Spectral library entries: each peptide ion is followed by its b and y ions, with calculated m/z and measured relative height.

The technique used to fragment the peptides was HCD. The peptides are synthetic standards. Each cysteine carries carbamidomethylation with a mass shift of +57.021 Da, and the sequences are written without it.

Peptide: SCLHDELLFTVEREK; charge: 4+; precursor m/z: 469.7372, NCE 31
147.113 42 y1
248.070 19 b2
249.610 5 b4++
303.499 3 y7+++
307.124 8 b5++
330.687 18 y5++
371.645 8 b6++
381.211 50 y6++
428.187 6 b7++
432.257 24 y3
454.745 94 y7++
498.213 6 b4
505.932 23 y12+++
511.287 32 y8++
543.626 21 y13+++
561.299 79 y4
567.830 8 y9++
596.970 15 y14+++
613.240 8 b5
632.351 11 y10++
660.367 100 y5
689.864 21 y11++
742.282 34 b6
758.394 13 y12++
761.415 97 y6
855.367 40 b7
908.484 42 y7
968.451 15 b8
1021.568 5 y8

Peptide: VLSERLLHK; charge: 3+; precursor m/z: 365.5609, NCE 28
147.113 26 y1
213.160 8 b2
284.172 13 y2
333.724 3 y5++
397.256 2 y3
398.245 2 y6++
441.761 100 y7++
498.303 97 y8++
510.340 1 y4
666.441 1 y5
795.484 3 y6
811.504 2 b7
882.516 6 y7

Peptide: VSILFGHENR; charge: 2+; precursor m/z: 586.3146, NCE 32
175.119 8 y1
187.108 17 b2
289.162 13 y2
300.192 21 b3
306.646 5 y5++
380.180 18 y6++
413.276 7 b4
418.204 7 y3
436.722 31 y7++
493.264 21 y8++
536.780 27 y9++
555.263 15 y4
612.285 73 y5
759.353 100 y6
872.437 56 y7
883.467 2 b8
985.521 14 y8
1072.553 10 y9

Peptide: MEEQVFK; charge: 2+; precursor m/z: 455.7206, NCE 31
147.113 29 y1
261.090 24 b2
294.181 40 y2
390.133 2 b3
393.250 17 y3
518.192 4 b4
521.308 13 y4
617.260 1 b5
650.351 71 y5
779.393 100 y6

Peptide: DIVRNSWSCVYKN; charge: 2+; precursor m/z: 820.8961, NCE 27
261.156 92 y2
424.219 50 y3
559.756 8 b9++
609.290 8 b10++
683.318 8 y5
685.363 8 b6
754.869 17 b12++
763.383 33 y12++
770.350 8 y6
871.442 33 b7
958.474 17 b8
1118.505 33 b9
1217.573 100 b10
1380.636 50 b11

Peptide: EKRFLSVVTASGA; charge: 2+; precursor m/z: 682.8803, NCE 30
147.076 29 y2
234.108 80 y3
305.146 17 y4
406.193 26 y5
414.246 7 b3
430.753 6 b7++
480.287 27 b8++
505.262 10 y6
530.811 48 b9++
566.330 70 b10++
609.846 48 b11++
638.356 16 b12++
674.398 33 b5
761.430 7 b6
860.499 43 b7
959.567 100 b8
1060.615 28 b9
1131.652 49 b10

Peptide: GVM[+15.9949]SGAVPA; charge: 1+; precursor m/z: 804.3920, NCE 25
187.108 3 y2
286.176 2 y3
304.133 7 b3
391.165 2 b4
448.186 3 b5
519.223 46 b6
618.292 100 b7
715.344 2 b8

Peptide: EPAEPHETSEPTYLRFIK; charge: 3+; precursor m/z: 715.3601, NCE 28
147.113 21 y1
227.103 3 b2
260.197 2 y2
298.140 5 b3
407.265 1 y3
420.261 6 y6++
427.182 8 b4
519.311 100 y8++
563.366 9 y4
583.832 2 y9++
627.348 2 y10++
653.283 3 b12++
676.450 15 y5
677.872 9 y11++
742.393 11 y12++
810.923 12 y13++
839.514 23 y6
859.449 100 y14++
923.970 7 y15++
940.561 16 y7
959.489 14 y16++
999.484 6 b17++
1008.015 2 y17++
1037.614 46 y8
1107.459 6 b10
1166.657 2 y9
1253.689 3 y10

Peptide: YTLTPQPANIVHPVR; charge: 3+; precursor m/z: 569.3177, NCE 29
175.119 9 y1
254.653 1 y4++
265.118 24 b2
371.240 27 y3
378.202 2 b3
417.751 2 y7++
453.269 2 y8++
479.250 11 b4
501.796 68 y9++
508.299 21 y4
565.825 2 y10++
607.367 17 y5
614.352 71 y11++
664.875 26 y12++
668.356 2 b12++
704.361 2 b6
720.452 7 y6
721.417 2 y13++
834.494 10 y7
905.532 7 y8
1002.584 100 y9
1130.643 2 y10
1227.696 2 y11

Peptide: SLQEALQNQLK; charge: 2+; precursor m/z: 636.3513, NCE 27
147.113 21 y1
201.123 43 b2
260.197 13 y2
329.182 31 b3
372.224 4 y6++
388.255 7 y3
407.743 5 y7++
458.225 20 b4
502.298 45 y4
529.262 20 b5
536.293 48 y9++
592.835 5 y10++
630.357 65 y5
642.346 11 b6
743.441 71 y6
770.404 4 b7
814.478 81 y7
884.447 2 b8
943.521 100 y8
1012.506 4 b9
1071.579 40 y9
1125.590 4 b10

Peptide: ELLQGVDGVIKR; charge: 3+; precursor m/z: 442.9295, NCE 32
175.119 100 y1
208.653 2 y3++
243.134 16 b2
286.698 23 y5++
303.214 13 y2
344.211 17 y6++
393.745 5 y7++
416.298 37 y3
422.256 36 y8++
486.285 8 y9++
515.366 9 y4
541.298 2 b5
542.827 3 y10++
572.388 50 y5
687.415 72 y6
786.483 9 y7
843.505 41 y8

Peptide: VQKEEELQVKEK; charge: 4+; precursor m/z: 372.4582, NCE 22
147.113 15 y1
228.134 10 b2
276.155 10 y2
316.192 5 y5++
404.250 15 y3
420.566 70 y10+++
437.256 10 y7++
463.252 100 y11+++
501.777 10 y8++
503.319 25 y4
566.298 25 y9++
630.346 5 y10++
631.377 15 y5

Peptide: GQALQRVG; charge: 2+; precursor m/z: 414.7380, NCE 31
175.108 3 y2
186.087 42 b2
257.124 12 b3
286.679 4 y5++
331.209 12 y3
377.222 8 b7++
459.267 35 y4
572.352 44 y5
643.389 100 y6

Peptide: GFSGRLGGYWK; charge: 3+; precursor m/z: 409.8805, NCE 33
147.113 42 y1
205.097 14 b2
333.192 21 y2
468.756 15 y8++
496.255 2 y3
512.272 100 y9++
553.277 2 y4
610.298 5 y5
675.357 1 b7
723.382 4 y6
895.442 5 b9